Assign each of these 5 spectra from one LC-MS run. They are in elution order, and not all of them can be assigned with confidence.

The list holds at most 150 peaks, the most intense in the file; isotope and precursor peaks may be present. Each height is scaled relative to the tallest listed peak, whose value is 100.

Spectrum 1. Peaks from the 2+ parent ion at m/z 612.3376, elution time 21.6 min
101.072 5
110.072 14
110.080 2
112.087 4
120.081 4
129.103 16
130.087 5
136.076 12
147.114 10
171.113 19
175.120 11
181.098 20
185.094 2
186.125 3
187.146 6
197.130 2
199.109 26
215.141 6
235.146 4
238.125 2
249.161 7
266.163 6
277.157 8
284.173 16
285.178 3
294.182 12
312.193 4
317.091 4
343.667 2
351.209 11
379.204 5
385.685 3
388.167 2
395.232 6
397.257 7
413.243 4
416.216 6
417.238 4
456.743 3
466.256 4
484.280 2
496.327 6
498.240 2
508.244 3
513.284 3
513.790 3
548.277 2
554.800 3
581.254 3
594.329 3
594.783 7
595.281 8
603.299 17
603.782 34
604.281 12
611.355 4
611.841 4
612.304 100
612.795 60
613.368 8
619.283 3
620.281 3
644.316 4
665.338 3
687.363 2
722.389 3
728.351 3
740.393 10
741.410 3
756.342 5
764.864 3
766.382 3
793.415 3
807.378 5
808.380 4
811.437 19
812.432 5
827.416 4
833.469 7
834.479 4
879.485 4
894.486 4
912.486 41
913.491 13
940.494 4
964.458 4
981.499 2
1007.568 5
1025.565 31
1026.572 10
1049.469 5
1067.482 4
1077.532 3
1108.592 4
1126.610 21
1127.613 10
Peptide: PTLTAEDVLHK
Match probability: 0.99
Bonds covered: 9 of 10; Observed mass: 1222.661 Da
Ions assigned: 912.486 (y8), 1025.565 (y9), 199.109 (b2), 1126.610 (y10), 181.098 (b2-H2O), 171.113 (a2), 811.437 (y7), 129.103 (y1-H2O), 284.173 (y2), 110.072 (imm. H), 913.491 (y8 isotope), 294.182 (b3-H2O), 740.393 (y6), 1127.613 (y10 isotope), 147.114 (y1), 1026.572 (y9 isotope), 397.257 (y3), 215.141 (internal TL), 266.163 (y2-H2O), 496.327 (y4), 187.146 (internal TL-CO), 395.232 (b4-H2O), 130.087 (y1-NH3), 1007.568 (y9-H2O), 413.243 (b4), 827.416 (b8), 312.193 (b3), 894.486 (y8-H2O), 940.494 (b9), 1108.592 (y10-H2O), 728.351 (b7), 594.329 (y5-NH3), 456.743 (y8 2+), 554.800 (y10-H2O 2+), 793.415 (y7-H2O), 513.284 (y9 2+), 285.178 (y2 isotope), 722.389 (y6-H2O), 513.790 (y9 2+ isotope), 197.130 (internal TL-H2O), 484.280 (b5)

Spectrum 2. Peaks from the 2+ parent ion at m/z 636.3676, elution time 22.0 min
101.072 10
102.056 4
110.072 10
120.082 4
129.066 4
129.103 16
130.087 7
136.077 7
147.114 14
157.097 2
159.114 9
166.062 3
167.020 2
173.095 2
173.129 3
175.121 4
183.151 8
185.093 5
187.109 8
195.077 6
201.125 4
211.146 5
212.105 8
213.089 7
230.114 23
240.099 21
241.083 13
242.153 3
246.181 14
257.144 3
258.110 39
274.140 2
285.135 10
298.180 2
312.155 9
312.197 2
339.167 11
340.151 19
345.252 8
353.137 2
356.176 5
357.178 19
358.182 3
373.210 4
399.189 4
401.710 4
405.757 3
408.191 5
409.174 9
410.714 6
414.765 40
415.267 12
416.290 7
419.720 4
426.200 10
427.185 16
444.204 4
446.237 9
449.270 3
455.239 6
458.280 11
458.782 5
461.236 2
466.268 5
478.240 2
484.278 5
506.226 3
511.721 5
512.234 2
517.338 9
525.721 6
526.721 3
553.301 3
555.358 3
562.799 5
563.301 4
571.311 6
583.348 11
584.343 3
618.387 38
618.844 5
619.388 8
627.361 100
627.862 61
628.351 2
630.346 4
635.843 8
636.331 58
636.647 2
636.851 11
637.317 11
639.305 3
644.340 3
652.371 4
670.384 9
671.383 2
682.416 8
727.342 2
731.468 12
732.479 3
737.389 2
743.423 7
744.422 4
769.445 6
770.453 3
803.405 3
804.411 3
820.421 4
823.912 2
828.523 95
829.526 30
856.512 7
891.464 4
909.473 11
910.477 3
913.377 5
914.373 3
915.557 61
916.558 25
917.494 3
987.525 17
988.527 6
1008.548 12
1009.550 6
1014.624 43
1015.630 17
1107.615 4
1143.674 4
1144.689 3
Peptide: QEVSPLTTAVVK
Match probability: 0.50
Other contenders: QEVSPITTAVVK [0.50]
These differ only by I and L, which have the same mass.
Observed mass: 1270.721 Da
Ions assigned (top candidate): 627.361 (parent-H2O 2+), 828.523 (y8), 915.557 (y9), 627.862 (parent-H2O 2+ isotope), 1014.624 (y10), 414.765 (y8 2+), 258.110 (b2), 618.387 (y6), 829.526 (y8 isotope), 916.558 (y9 isotope), 230.114 (a2), 240.099 (b2-H2O), 340.151 (b3-NH3), 357.178 (b3), 1015.630 (y10 isotope), 427.185 (b4-NH3), 129.103 (y1-H2O), 147.114 (y1), 246.181 (y2), 241.083 (b2-NH3), 415.267 (y8 2+ isotope), 1008.548 (b10-H2O), 731.468 (y7), 458.280 (y9 2+), 339.167 (b3-H2O), 583.348 (internal PLTTAV), 909.473 (b9-H2O), 426.200 (b4-H2O), 101.072 (a1), 159.114 (internal VS-CO), 517.338 (y5), 187.109 (internal VS), 619.388 (y6 isotope), 183.151 (internal PL-CO), 345.252 (y3), 130.087 (y1-NH3), 416.290 (y4), 1009.550 (b10-H2O isotope), 458.782 (y9 2+ isotope), 484.278 (internal PLTTA), 185.093 (internal SP), 211.146 (internal PL), 373.210 (internal TTAV), 1143.674 (y11), 1107.615 (b11-H2O), 102.056 (imm. E), 444.204 (b4), 910.477 (b9-H2O isotope), 358.182 (b3 isotope), 449.270 (y9-H2O 2+), 405.757 (y8-H2O 2+), 737.389 (b7-H2O), 157.097 (internal SP-CO), 274.140 (internal TTA), 173.095 (internal TA)

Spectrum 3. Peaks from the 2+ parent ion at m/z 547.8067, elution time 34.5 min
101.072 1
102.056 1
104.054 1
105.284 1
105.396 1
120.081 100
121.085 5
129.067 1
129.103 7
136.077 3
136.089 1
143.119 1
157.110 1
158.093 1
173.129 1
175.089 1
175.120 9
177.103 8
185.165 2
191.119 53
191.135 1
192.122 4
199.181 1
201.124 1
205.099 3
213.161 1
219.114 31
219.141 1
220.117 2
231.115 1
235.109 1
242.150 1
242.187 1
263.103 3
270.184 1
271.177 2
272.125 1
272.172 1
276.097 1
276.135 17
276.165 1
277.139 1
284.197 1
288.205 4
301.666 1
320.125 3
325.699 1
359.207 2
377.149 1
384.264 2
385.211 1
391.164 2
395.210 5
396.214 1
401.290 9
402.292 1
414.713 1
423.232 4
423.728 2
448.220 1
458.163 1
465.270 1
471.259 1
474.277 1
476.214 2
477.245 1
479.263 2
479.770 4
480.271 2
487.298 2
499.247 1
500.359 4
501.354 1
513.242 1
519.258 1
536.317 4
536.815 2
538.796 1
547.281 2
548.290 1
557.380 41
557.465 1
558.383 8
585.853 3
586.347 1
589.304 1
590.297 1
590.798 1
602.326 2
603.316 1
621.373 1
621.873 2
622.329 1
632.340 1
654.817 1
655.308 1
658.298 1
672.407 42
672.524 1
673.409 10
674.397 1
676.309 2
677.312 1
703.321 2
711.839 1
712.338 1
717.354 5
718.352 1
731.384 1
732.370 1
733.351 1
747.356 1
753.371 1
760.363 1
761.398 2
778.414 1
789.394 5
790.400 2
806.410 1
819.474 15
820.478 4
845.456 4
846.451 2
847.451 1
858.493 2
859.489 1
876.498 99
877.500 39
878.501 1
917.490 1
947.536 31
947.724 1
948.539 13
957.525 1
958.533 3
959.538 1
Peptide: FAGFDGVIIR
Match probability: 0.99
Bonds covered: 9 of 9; Observed mass: 1093.599 Da
Ions assigned: 120.081 (imm. F), 876.498 (y8), 191.119 (a2), 672.407 (y6), 557.380 (y5), 877.500 (y8 isotope), 947.536 (y9), 219.114 (b2), 276.135 (b3), 819.474 (y7), 948.539 (y9 isotope), 673.409 (y6 isotope), 175.120 (y1), 401.290 (y3), 558.383 (y5 isotope), 177.103 (internal GF-CO), 121.085 (imm. F isotope), 789.394 (b8-H2O), 820.478 (y7 isotope), 500.359 (y4), 192.122 (a2 isotope), 288.205 (y2), 205.099 (internal GF), 320.125 (internal GFD), 263.103 (internal FD), 220.117 (b2 isotope), 676.309 (b7-H2O), 271.177 (y2-NH3), 790.400 (b8-H2O isotope), 391.164 (internal AGFD), 384.264 (y3-NH3), 858.493 (y8-H2O), 185.165 (internal VI-CO), 277.139 (b3 isotope), 213.161 (internal VI), 272.125 (internal DGV), 677.312 (b7-H2O isotope), 101.072 (internal AG-CO), 129.067 (internal AG), 402.292 (y3 isotope), 859.489 (y8-H2O isotope), 465.270 (y9-H2O 2+), 158.093 (y1-NH3), 385.211 (internal DGVI), 538.796 (parent-H2O 2+), 157.110 (y1-H2O), 878.501 (y8 2nd isotope), 235.109 (internal FD-CO), 377.149 (internal GFDG), 270.184 (internal GVI)
Another precursor seems to contribute: RPDGSYIKFDENAAVIIKDDKSPR [z=5] - 272.172 (y2), 359.207 (y3), 487.298 (y4), 513.242 (b5), 602.326 (y5), 717.354 (y6), 845.456 (y7), 917.490 (b8), 958.533 (y8)

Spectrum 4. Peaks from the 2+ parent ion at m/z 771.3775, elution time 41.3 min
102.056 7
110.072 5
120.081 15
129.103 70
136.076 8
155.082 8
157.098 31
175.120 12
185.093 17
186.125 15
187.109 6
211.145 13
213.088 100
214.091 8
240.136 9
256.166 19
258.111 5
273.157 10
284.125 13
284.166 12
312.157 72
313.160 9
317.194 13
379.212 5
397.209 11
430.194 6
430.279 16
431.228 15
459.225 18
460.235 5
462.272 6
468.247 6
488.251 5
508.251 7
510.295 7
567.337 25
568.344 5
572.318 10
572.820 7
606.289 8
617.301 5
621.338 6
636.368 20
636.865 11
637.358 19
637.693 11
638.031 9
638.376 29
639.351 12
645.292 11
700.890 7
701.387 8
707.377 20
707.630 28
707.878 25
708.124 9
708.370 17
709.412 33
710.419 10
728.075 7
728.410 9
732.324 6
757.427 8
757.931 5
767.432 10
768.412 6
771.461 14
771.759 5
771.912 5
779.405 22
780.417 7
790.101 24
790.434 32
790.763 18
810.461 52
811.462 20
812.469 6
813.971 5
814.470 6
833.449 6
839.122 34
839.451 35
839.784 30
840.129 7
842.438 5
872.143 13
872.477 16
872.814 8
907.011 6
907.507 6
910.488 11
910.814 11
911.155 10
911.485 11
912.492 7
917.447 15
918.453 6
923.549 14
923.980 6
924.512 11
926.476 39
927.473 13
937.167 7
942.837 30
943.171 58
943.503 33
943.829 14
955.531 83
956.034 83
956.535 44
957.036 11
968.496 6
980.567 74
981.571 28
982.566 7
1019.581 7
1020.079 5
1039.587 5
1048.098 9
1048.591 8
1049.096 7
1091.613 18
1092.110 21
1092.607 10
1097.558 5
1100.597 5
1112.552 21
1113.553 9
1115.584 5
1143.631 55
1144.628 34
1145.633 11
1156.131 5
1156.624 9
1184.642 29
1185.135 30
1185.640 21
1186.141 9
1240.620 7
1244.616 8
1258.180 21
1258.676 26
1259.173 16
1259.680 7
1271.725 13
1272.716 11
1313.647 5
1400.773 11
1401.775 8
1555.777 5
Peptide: ATEQWFASIEGFR
Match probability: 0.90
Bonds covered: 9 of 12; Observed mass: 1540.740 Da
Ions assigned: 926.476 (y8), 779.405 (y7), 1112.552 (y9), 708.370 (y6), 120.081 (imm. F), 284.125 (b3-H2O), 927.473 (y8 isotope), 175.120 (y1), 1113.553 (y9 isotope), 155.082 (b2-H2O), 508.251 (y4), 1240.620 (y10), 102.056 (imm. E), 430.194 (b4), 621.338 (y5), 379.212 (y3)

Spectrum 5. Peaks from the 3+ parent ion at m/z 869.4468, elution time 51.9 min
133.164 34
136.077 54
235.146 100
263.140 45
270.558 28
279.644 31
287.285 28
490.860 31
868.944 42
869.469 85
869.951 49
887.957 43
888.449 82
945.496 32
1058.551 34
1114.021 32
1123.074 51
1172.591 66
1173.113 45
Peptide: YVVEDLLGQLELSFKDGETHWK
Match probability: 0.60
Observed mass: 2605.319 Da
Ions assigned: 235.146 (a2), 1172.591 (y20 2+), 136.077 (imm. Y), 1123.074 (y19 2+), 263.140 (b2), 887.957 (y15 2+), 1058.551 (y18 2+), 945.496 (b17-NH3 2+)

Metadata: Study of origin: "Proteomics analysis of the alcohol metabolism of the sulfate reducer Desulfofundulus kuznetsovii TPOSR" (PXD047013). Biological source: Desulfofundulus sp. TPOSR. The sample: strain: TPOSR (DSM 110707); genome: GCF_011393055.1; material: cells; treatment: lactate (20 mM) as electron donor; time: mid-exponential phase. Digestion protease: trypsin. Spectra were recorded on Orbitrap Exploris 480 using HCD fragmentation.